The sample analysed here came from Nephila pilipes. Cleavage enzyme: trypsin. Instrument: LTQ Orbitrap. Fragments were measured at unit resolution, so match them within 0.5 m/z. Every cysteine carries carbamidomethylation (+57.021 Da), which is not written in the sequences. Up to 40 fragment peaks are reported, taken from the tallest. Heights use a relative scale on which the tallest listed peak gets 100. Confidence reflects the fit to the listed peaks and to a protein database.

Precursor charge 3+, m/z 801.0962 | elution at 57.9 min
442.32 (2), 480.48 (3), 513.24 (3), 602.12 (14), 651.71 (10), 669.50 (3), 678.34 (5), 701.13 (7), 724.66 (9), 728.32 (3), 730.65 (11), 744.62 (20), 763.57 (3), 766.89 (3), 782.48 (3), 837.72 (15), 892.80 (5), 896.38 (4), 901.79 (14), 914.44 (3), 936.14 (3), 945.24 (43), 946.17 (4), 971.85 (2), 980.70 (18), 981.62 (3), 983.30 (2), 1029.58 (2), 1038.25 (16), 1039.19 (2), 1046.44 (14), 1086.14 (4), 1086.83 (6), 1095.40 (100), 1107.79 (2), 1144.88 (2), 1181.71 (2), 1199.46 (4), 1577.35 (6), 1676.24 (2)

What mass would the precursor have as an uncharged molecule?
Take the m/z, subtract 1.00728, multiply what remains by 3, and you get 2400.267 Da.

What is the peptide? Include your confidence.
LVNDASQSVSVVRPGSPIDVYAK - almost certain

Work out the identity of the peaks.
b4 = 442.32 | y4 = 480.48 | b5 = 513.24 | y11++ = 602.12 | y12++ = 651.71 | b13-H2O++ = 669.50 | b13++ = 678.34 | y13++ = 701.13 | y21-H2O+++ = 724.66 | b7 = 728.32 | y21+++ = 730.65 | y14++ = 744.62 | y22+++ = 763.57 | y16++ = 837.72 | b9-H2O = 896.38 | y17++ = 901.79 | b9 = 914.44 | y18-H2O++ = 936.14 | y18++ = 945.24 | y19++ = 980.70 | y20++ = 1038.25 | y10 = 1046.44 | y21-H2O++ = 1086.14 | y21++ = 1095.40 | y22++ = 1144.88 | b12 = 1199.46

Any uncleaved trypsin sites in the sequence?
No missed sites.